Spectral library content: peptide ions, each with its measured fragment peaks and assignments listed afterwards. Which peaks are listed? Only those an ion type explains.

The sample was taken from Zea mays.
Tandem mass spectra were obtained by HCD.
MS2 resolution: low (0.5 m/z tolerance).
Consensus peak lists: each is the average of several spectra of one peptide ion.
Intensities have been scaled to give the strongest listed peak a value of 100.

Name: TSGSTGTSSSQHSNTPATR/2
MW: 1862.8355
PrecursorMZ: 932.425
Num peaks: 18
416.2 4 b5-H2O
444.3 19 y4
473.3 5 b6-H2O
545.4 7 y5
593.5 4 y11^2
659.5 13 y6
746.5 26 y7
747.4 7 y7+i
836.5 100 b18-H2O^2
838.6 16 y17^2
883.6 20 y8
884.6 14 y8+i
981.6 9 b11
1098.6 7 y10
1118.6 3 b12
1185.6 10 y11
1272.7 12 y12
1273.6 8 y12+i
Reliability: 99%